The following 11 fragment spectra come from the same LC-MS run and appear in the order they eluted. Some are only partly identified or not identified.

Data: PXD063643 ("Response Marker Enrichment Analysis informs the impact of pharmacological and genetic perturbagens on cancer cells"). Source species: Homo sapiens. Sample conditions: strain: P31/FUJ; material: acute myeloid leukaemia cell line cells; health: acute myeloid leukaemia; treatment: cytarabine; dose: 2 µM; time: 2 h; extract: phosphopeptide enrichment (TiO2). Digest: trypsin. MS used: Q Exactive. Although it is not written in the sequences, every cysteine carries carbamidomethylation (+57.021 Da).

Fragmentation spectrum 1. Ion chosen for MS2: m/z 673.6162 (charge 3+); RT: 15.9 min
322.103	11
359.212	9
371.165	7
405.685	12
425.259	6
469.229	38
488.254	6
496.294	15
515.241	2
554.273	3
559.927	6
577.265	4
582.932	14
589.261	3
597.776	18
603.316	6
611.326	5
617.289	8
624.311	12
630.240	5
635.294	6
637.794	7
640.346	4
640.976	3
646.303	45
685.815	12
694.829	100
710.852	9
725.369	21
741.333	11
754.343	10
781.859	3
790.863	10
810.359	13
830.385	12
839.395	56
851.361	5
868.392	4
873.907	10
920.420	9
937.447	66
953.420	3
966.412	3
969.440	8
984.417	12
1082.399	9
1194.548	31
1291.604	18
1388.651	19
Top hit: SSS[Phospho]PCRTPEPDNDAHLR, probability 0.90
Annotation: y3 (425.26), y4 (496.29), y5 (611.33), y6 (725.37), y8 (937.45), y8 2+ (469.23), y12 2+ (710.85), y13 2+ (790.86), y14 2+ (839.40), y14 3+ (559.93), y16 2+ (966.41), b9 (1082.40), y8-NH3 (920.42), y13-H2O 2+ (781.86), y14-H2O 2+ (830.39), y15-H3PO4 2+ (873.91), b9-H3PO4 (984.42), int. PCRT (515.24), int. PCRTPE (741.33)

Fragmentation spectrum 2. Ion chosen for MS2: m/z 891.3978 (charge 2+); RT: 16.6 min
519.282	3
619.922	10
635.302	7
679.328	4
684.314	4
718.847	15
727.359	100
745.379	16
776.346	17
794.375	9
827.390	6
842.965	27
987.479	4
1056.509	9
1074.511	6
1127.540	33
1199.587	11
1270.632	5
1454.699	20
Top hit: MVPSAAAS[Phospho]QNPESEKR, probability 0.80; alternatively MVPS[Phospho]AAASQNPESEKR, probability 0.10
The peaks do not settle the modification site.
Annotation for the leading candidate: y4 (519.28), y6 (745.38), y8 (987.48), y12 2+ (684.31), y14 2+ (776.35), y9-H3PO4 (1056.51), y10-H3PO4 (1127.54), y12-H3PO4 2+ (635.30), y14-H3PO4 2+ (727.36)

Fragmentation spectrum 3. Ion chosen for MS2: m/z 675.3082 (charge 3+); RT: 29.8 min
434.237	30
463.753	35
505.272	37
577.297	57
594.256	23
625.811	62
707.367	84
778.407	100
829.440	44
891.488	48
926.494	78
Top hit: ANNSQEPS[Phospho]PQLASSVASTR, probability 0.50; alternatively ANNS[Phospho]QEPSPQLASSVASTR, probability 0.10
The peaks do not settle the modification site.
Annotation for the leading candidate: y4 (434.24), y7 (707.37), y8 (778.41), y9 (891.49)

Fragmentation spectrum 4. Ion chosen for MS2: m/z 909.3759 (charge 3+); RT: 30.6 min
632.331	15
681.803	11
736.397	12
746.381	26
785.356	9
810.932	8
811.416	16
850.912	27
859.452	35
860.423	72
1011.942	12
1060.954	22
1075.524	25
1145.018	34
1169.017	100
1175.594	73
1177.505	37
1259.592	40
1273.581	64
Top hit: GSMPAYSGNNM[Oxidation]DKS[Phospho]DSELNSEVAAR, probability 0.25; alternatively GSMPAYS[Phospho]GNNM[Oxidation]DKSDSELNSEVAAR, probability 0.20; alternatively GSMPAY[Phospho]SGNNM[Oxidation]DKSDSELNSEVAAR, probability 0.15; alternatively GSM[Oxidation]PAY[Phospho]SGNNMDKSDSELNSEVAAR, probability 0.10
The peaks do not settle the modification site.
Annotation for the leading candidate: y6 (632.33), y7 (746.38), y8 (859.45), y10 (1075.52), y21 2+ (1177.51), y12-H3PO4 (1259.59)

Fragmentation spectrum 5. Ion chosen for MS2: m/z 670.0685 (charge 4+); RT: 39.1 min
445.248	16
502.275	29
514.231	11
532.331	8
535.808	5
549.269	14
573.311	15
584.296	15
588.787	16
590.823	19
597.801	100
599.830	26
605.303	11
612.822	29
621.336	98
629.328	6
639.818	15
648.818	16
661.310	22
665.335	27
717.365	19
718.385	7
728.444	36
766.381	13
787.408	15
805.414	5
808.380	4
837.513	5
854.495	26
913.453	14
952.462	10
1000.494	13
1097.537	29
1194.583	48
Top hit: LGHPEALSAGTGS[Phospho]PQPPSFTYAQQR, probability 0.75; alternatively LGHPEALSAGT[Phospho]GSPQPPSFTYAQQR, probability 0.10
The peaks do not settle the modification site.
Annotation for the leading candidate: y4 (502.28), y5 (665.34), y6 (766.38), y7 (913.45), y8 (1000.49), y9 (1097.54), y9 2+ (549.27), y10 (1194.58), y10 2+ (597.80), b6 (605.30), b7 (718.39), b8 (805.41), y10-H2O 2+ (588.79), b8-H2O (787.41)

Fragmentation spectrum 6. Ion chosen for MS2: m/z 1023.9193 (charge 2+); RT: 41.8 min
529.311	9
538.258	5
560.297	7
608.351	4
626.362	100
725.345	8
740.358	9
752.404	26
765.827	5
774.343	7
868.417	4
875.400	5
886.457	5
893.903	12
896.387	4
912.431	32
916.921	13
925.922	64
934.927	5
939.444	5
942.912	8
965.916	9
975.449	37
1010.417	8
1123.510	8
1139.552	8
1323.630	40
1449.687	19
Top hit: NSSLGS[Phospho]PSNLCGS[Phospho]PPGSIR, probability 0.65; alternatively NSS[Phospho]LGSPSNLCGS[Phospho]PPGSIR, probability 0.10; alternatively NS[Phospho]SLGSPSNLCGS[Phospho]PPGSIR, probability 0.10
The peaks do not settle the modification site.
Annotation for the leading candidate: y5 (529.31), y6 (626.36), y9 (1010.42), y10 (1123.51), y6-H2O (608.35), y8-H3PO4 (752.40), y9-H3PO4 (912.43), y11-H3PO4 (1139.55), y13-H3PO4 (1323.63), y15-H3PO4 2+ (774.34), b10-H3PO4 (939.44)

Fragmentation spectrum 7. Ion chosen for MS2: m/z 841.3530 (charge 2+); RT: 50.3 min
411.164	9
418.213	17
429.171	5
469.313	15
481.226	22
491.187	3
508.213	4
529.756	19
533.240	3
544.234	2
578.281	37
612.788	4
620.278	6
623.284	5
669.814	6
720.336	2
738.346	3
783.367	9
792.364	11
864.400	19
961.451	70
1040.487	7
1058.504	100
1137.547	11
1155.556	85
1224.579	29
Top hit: SGTNS[Phospho]PPPPFSDWGR, probability 0.99
Annotation: y5 (620.28), y7 (864.40), y8 (961.45), y8 2+ (481.23), y9 (1058.50), y9 2+ (529.76), y10 (1155.56), y10 2+ (578.28), y9-H2O (1040.49), y10-H2O (1137.55), y11-H3PO4 (1224.58), y11-H3PO4 2+ (612.79), y12-H3PO4 2+ (669.81), b5-H3PO4 (429.17), b7-H3PO4 (623.28), b8-H3PO4 (720.34), prec-H3PO4 2+ (792.36)

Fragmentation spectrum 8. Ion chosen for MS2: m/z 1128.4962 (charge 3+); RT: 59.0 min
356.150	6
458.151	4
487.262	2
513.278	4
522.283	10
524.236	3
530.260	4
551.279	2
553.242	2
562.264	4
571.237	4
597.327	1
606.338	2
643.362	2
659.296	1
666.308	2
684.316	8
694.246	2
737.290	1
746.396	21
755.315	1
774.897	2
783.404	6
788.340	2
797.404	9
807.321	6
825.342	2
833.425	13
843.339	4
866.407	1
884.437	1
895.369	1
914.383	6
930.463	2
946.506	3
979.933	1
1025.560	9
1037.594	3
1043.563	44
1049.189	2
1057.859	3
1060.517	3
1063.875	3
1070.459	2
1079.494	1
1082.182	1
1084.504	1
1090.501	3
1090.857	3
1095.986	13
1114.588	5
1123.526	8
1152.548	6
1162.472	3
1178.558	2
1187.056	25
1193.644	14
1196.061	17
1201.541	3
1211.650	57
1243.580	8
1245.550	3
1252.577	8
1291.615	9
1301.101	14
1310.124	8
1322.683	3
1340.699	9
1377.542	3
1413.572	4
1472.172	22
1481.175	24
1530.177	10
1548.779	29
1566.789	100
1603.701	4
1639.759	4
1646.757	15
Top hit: LLGS[Phospho]SEDLSS[Phospho]DSESHLPEEPAPLSPQQAFR, probability 0.35; alternatively LLGSS[Phospho]EDLSS[Phospho]DSESHLPEEPAPLSPQQAFR, probability 0.30; alternatively LLGS[Phospho]SEDLSSDSES[Phospho]HLPEEPAPLSPQQAFR, probability 0.05; alternatively LLGS[Phospho]SEDLSSDS[Phospho]ESHLPEEPAPLSPQQAFR, probability 0.05
The peaks do not settle the modification site.
Annotation for the leading candidate: y6 (746.40), y7 (833.43), y8 (946.51), y9 (1043.56), y9 2+ (522.28), y10 (1114.59), y11 (1211.65), y11 2+ (606.34), y12 (1340.70), y14 (1566.79), y19 2+ (1060.52), y21 2+ (1201.54), b8 (895.37), y9-H2O (1025.56), y9-H2O 2+ (513.28), y11-H2O (1193.64), y11-H2O 2+ (597.33), y12-H2O (1322.68), y14-H2O (1548.78), y14-H2O 2+ (774.90), y21-H3PO4 2+ (1152.55), y22-H3PO4 2+ (1196.06), y24-H3PO4 2+ (1310.12), y28-H3PO4 2+ (1530.18), b7-H3PO4 (684.32), b8-H3PO4 (797.40), b9-H3PO4 (884.44), int. PEEPA (524.24)

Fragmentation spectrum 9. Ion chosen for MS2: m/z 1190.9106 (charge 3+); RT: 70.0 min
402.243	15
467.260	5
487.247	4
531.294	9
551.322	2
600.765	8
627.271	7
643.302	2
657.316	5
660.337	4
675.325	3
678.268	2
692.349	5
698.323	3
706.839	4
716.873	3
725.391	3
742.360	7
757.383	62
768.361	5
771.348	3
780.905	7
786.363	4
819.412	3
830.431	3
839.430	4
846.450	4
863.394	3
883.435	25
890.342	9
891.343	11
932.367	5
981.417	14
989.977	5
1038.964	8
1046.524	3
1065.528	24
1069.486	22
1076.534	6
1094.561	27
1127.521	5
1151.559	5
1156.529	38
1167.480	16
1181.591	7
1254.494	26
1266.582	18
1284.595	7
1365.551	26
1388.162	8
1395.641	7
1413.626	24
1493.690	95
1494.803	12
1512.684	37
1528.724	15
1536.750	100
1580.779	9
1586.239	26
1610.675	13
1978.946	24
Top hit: LSLSPALQDALHTFPQLQVEQSGEGS[Phospho]PEEGAVR, probability 0.90
Annotation: y4 (402.24), y5 (531.29), y6 (660.34), y7 (757.38), y9 (981.42), y11 (1167.48), y12 (1254.49), y15 (1610.68), y19 2+ (1038.96), b14 (1494.80), y6-NH3 (643.30), y9-H3PO4 (883.44), y11-H3PO4 (1069.49), y12-H3PO4 (1156.53), y13-H3PO4 (1284.60), y13-NH3 (1365.55), y14-H3PO4 (1413.63), y15-H3PO4 (1512.68), y19-H3PO4 (1978.95), y19-H3PO4 2+ (989.98), y28-NH3 2+ (1528.72), y29-H3PO4 2+ (1536.75), b6-H2O (551.32), int. PQLQ (467.26)

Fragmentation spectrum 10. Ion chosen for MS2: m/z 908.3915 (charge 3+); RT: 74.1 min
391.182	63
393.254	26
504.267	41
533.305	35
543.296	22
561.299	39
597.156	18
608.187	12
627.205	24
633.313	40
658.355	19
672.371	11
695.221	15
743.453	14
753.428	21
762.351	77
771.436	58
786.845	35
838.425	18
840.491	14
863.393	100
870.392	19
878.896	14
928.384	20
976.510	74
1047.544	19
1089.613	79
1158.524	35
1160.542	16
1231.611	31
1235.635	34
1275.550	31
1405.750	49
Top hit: LVGSGFPLPSS[Phospho]DLDDS[Phospho]LTEEIDEK, probability 0.50; alternatively LVGSGFPLPS[Phospho]SDLDDS[Phospho]LTEEIDEK, probability 0.35
The peaks do not settle the modification site.
Annotation for the leading candidate: y3 (391.18), y4 (504.27), y5 (633.31), y6 (762.35), y7 (863.39), b6 (561.30), b7 (658.36), b8 (771.44), y10-H3PO4 (1160.54), y11-H3PO4 (1275.55), b6-H2O (543.30), b8-H2O (753.43), a6 (533.31)

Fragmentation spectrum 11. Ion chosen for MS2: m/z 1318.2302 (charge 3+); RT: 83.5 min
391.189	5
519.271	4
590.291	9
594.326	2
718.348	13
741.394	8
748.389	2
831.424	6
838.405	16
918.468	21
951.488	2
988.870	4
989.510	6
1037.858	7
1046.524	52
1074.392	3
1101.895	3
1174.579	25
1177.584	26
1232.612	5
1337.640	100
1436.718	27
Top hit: GGSSDLS[Phospho]DEDEDAEDSSANIITDLVYQGASLQAQTDR, probability 0.20; alternatively GGSS[Phospho]DLSDEDEDAEDSSANIITDLVYQGASLQAQTDR, probability 0.20; alternatively GGS[Phospho]SDLSDEDEDAEDSSANIITDLVYQGASLQAQTDR, probability 0.15; alternatively GGSSDLSDEDEDAEDS[Phospho]SANIITDLVYQGASLQAQTDR, probability 0.10
The peaks do not settle the modification site.
Annotation for the leading candidate: y3 (391.19), y5 (590.29), y6 (718.35), y7 (831.42), y8 (918.47), y9 (989.51), y10 (1046.52), y11 (1174.58), y12 (1337.64), y13 (1436.72), b11-H3PO4 (1074.39)